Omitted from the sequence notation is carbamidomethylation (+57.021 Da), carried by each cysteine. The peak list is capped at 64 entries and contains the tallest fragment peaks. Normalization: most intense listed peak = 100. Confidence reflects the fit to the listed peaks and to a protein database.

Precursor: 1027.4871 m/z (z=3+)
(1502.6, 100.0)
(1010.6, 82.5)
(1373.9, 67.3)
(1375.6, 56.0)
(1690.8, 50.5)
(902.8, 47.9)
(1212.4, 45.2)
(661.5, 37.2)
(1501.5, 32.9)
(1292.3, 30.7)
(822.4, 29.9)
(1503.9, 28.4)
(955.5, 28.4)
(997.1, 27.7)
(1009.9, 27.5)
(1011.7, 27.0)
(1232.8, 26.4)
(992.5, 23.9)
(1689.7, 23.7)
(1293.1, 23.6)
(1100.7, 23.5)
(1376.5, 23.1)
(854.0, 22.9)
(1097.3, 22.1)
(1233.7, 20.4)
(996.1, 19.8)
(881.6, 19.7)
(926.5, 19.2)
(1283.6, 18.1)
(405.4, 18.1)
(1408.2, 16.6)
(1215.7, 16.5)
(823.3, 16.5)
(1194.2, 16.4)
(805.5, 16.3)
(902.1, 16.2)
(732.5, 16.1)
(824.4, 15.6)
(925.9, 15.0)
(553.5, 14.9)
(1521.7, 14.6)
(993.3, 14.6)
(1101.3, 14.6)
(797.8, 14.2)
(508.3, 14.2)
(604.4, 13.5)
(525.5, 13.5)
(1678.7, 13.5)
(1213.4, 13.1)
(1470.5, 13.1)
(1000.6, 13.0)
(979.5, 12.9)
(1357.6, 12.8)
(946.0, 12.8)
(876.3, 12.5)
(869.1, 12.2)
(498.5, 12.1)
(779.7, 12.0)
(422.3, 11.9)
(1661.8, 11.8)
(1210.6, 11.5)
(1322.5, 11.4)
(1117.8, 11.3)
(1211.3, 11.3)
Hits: {"LLAYKSPEAAQYDAALYDTDGYYYSTK": "fairly confident"}
Molecular formula: C142H202N30O47
Monoisotopic mass: 3079.4339 Da
Error: +1.8 ppm
Explained intensity: 33%
Bond coverage: 9 of 26
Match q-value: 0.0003
Protein: Extracellular solute-binding protein (GUK36_08255, A0A444IKE1)
Location: 97-123
Precursor neutral mass: 3079.439 Da
Interpreted peaks: 498.5 -> y4; 661.5 -> y5; 881.6 -> y7; 902.8 -> b8; 979.5 -> y8-NH3; 992.5 -> b18^2; 1097.3 -> y9; 1100.7 -> b20^2; 1210.6 -> b22^2; 1212.4 -> y10; 1213.4 -> y10+i; 1292.3 -> b23^2; 1357.6 -> y11-H2O; 1373.9 -> b24^2; 1375.6 -> y11; 1376.5 -> y11+i; 1408.2 -> b25-H2O^2; 1521.7 -> b14

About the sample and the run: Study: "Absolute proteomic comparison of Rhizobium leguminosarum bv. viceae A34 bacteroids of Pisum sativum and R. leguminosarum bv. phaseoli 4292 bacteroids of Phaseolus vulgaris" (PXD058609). The sample: material: root nodule bacteroids. The proteins were cleaved with trypsin. MS instrument: LTQ Orbitrap | fragmentation: CID. Fragments were measured at unit resolution, so match them within 0.5 m/z.